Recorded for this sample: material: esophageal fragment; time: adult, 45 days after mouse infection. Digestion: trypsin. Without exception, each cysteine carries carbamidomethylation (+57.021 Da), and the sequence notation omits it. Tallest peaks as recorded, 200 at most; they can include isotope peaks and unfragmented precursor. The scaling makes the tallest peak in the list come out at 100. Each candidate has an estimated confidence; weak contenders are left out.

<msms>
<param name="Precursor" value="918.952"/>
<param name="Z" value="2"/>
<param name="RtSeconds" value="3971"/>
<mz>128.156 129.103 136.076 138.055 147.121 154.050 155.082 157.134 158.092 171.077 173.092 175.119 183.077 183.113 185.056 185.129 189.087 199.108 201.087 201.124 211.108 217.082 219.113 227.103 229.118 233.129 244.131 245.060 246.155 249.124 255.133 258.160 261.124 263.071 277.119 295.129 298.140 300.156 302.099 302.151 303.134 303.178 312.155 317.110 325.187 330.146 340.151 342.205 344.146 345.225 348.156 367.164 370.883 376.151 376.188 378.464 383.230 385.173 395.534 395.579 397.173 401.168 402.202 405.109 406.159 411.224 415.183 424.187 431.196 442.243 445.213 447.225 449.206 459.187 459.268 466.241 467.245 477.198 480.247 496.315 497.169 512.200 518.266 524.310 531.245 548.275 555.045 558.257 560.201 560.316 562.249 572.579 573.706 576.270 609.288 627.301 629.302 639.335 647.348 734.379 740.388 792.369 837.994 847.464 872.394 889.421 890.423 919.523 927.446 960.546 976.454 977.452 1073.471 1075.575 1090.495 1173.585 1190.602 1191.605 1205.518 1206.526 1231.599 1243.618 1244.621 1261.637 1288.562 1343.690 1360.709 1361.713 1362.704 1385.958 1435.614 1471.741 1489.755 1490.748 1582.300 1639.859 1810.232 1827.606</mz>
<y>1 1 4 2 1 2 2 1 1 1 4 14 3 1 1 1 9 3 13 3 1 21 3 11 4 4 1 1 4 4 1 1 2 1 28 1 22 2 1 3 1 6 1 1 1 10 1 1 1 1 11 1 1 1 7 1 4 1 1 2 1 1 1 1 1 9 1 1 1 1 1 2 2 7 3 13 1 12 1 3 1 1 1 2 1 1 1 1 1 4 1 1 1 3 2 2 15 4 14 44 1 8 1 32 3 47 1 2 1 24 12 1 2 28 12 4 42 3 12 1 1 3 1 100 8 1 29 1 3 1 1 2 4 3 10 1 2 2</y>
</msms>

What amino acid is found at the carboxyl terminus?
Arginine, symbol R.

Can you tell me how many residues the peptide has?
Residue count: 17.

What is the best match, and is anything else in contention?
EAFEVADDLLSSTNVAR, probability 0.99

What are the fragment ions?
* 175.119 = y(1)+ +R
* 246.155 = y(2)+ +A
* 345.225 = y(3)+ +V
* 459.268 = y(4)+ +N
* 560.316 = y(5)+ +T
* 647.348 = y(6)+ +S
* 734.379 = y(7)+ +S
* 847.464 = y(8)+ +L
* 960.546 = y(9)+ +L
* 1075.575 = y(10)+ +D
* 1190.602 = y(11)+ +D
* 1261.637 = y(12)+ +A
* 1360.709 = y(13)+ +V
* 1489.755 = y(14)+ +E
* 201.087 = b(2)+ +EA
* 348.156 = b(3)+ +F
* 477.198 = b(4)+ +E
* 576.270 = b(5)+ +V
* 158.092 = y(1)-NH3+
* 442.243 = y(4)-NH3+
* 1173.585 = y(11)-NH3+
* 1243.618 = y(12)-H2O+
* 1343.690 = y(13)-NH3+
* 1471.741 = y(14)-H2O+
* 183.077 = b(2)-H2O+
* 330.146 = b(3)-H2O+
* 459.187 = b(4)-H2O+
* 558.257 = b(5)-H2O+
* 173.092 = a(2)+
* 449.206 = a(4)+
* 548.275 = a(5)+
* 171.077 = internal ST-H2O
* 183.113 = internal LS-H2O
* 189.087 = internal ST
* 201.124 = internal LS
* 211.108 = internal EV-H2O
* 219.113 = internal AF
* 229.118 = internal EV
* 249.124 = internal FE-CO
* 277.119 = internal FE
* 300.156 = internal EVA
* 302.099 = internal ADD
* 342.205 = internal DLL
* 344.146 = internal DDL
* 376.188 = internal FEV
* 401.168 = internal VADD
* 402.202 = internal STNV
* 415.183 = internal EVAD
* 447.225 = internal AFEV
* 1191.605 = y(11)+ isotope
* 1244.621 = y(12)-H2O+ isotope
* 1361.713 = y(13)+ isotope
* 1490.748 = y(14)+ isotope
Likely also present: SEIPEALLDSNSFM(+15.99)DNSPYYYQR/3 at m/z 919.08, with b(2)+ 217.082, y(2)+ 303.178, y(3)+ 466.241, b(6)+ 627.301, y(4)+ 629.302, b(7)+ 740.388, y(5)+ 792.369, y(6)+ 889.421, y(7)+ 976.454, y(8)+ 1090.495, y(9)+ 1205.518